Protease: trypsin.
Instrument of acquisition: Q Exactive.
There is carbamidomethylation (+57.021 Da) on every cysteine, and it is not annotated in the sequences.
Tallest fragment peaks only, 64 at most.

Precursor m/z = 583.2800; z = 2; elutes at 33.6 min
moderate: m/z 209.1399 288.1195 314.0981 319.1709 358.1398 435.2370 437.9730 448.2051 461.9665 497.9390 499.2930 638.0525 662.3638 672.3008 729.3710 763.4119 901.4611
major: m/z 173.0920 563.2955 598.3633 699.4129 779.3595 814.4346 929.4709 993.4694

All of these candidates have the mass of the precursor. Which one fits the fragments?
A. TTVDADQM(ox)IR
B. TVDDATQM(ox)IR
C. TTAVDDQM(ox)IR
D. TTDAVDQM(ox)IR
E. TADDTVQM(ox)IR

Final answer: E, TADDTVQM(ox)IR. Count the b and y ions that match: 2 for A, 2 for B, 2 for C, 2 for D and 7 for E.

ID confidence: almost certain
Fragment matches:
- 173.0920: b_2
- 288.1195: b_3
- 435.2370: y_3
- 563.2955: y_4
- 598.3633: y_5-CH4SO
- 662.3638: y_5
- 699.4129: y_6-CH4SO
- 763.4119: y_6
- 814.4346: y_7-CH4SO
- 929.4709: y_8-CH4SO
- 993.4694: y_8